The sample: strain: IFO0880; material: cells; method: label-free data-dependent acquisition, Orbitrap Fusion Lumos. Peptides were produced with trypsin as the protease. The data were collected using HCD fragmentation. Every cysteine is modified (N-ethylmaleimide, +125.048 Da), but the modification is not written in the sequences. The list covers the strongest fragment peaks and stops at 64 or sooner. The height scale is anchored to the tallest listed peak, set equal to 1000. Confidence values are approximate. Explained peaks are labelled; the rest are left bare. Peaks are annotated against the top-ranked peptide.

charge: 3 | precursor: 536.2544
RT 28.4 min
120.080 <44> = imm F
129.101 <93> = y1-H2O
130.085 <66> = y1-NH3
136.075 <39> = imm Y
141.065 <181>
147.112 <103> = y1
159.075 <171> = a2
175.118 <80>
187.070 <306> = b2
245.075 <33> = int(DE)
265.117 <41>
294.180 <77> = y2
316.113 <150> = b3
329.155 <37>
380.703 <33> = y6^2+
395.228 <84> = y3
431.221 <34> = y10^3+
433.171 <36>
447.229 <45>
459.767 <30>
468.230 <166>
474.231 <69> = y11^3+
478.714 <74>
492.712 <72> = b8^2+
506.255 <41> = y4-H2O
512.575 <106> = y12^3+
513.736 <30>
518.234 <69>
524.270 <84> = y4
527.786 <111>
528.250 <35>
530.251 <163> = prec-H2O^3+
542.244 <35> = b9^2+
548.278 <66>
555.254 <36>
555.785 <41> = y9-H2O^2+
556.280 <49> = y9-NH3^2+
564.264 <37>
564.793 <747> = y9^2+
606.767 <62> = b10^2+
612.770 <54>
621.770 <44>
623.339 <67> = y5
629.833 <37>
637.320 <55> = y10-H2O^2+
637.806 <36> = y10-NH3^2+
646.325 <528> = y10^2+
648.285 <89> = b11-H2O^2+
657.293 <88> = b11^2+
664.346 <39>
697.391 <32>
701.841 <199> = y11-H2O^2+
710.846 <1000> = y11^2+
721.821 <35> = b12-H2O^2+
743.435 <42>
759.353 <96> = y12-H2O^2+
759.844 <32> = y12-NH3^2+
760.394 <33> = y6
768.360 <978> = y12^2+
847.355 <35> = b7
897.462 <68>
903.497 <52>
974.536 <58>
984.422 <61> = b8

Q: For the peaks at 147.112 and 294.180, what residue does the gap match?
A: Difference 147.068, in line with phenylalanine (F) (residue mass 147.068).

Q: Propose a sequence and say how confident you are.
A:
1. ADEYPRDHVETFK	firm, 99%